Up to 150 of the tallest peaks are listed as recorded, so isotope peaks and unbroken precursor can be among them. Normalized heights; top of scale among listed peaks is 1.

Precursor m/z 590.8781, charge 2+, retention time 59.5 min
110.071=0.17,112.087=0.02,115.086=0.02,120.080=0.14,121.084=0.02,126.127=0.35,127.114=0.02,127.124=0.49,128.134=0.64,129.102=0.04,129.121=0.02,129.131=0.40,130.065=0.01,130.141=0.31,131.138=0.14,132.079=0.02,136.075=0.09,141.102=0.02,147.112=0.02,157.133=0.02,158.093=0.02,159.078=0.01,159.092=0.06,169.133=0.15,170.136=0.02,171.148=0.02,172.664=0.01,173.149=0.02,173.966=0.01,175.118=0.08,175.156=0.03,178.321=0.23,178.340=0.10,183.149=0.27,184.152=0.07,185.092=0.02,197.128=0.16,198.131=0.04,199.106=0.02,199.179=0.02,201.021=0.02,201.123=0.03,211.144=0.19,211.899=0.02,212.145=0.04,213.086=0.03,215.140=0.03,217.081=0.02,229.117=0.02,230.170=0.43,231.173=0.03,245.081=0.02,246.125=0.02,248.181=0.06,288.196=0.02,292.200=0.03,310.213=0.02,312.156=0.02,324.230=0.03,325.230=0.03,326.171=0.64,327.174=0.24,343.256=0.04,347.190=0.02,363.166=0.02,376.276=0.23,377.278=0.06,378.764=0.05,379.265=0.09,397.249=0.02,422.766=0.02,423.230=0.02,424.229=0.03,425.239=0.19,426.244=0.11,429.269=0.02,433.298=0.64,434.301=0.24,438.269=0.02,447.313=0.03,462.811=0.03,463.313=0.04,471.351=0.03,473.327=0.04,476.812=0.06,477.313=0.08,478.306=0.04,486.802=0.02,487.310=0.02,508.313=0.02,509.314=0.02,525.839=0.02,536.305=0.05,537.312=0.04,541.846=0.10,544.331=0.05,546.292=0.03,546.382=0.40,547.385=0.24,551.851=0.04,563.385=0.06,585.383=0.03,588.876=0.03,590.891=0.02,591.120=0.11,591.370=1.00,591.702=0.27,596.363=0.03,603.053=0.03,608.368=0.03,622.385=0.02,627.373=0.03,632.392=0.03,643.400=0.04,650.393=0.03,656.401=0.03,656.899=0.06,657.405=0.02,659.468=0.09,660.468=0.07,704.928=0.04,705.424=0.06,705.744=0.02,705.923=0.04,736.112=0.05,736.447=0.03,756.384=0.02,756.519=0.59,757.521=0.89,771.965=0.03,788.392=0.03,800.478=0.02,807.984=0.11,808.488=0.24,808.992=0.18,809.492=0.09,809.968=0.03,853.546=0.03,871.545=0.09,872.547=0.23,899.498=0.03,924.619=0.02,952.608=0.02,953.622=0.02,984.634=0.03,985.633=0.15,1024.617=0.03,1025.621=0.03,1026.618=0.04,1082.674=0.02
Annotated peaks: 376.276 -> y1; 433.298 -> y2; 546.382 -> y3; 659.468 -> y4; 756.519 -> y5; 378.764 -> y5²⁺; 871.545 -> y6; 984.634 -> y7; 197.128 -> b2; 310.213 -> b3; 425.239 -> b4; 292.200 -> b3-H2O; 169.133 -> a2; 324.230 -> int PLI; 326.171 -> int PLD; 536.305 -> int PLDPL; 230.170 -> whole tag; 126.127 -> reporter; 127.124 -> reporter; 128.134 -> reporter; 129.131 -> reporter; 130.141 -> reporter; 131.138 -> reporter; 170.136 -> a2 M+1; 198.131 -> b2 M+1; 231.173 -> whole tag M+1; 327.174 -> int PLD M+1; 377.278 -> y1 M+1; 426.244 -> b4 M+1; 434.301 -> y2 M+1; 547.385 -> y3 M+1; 660.468 -> y4 M+1
Sequence: VPLDPLIGK[TMT6plex]
Assignment confidence: very strong
Mods: a TMT 6/10/11-plex tag on K9 | Chemical formula: C53[13C]4H98N11[15N]O14 | Monoisotopic mass: 1179.7430 Da | Backbone bonds with an ion: 7 of 8 | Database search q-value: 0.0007 | Protein: Cytosolic Fe-S cluster assembly factor NUBP1 (NUBP1, P53384) | Protein positions: 267-275 | Species: Homo sapiens | Neutral mass: 1179.742 Da | Residues the ladder does not order: V1-P2

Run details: Sample source (organism): Homo sapiens. Experimental condition: material: cultured cells. Digestion was done with trypsin. For these measurements the instrument was Orbitrap Fusion Lumos and fragmentation was done by HCD.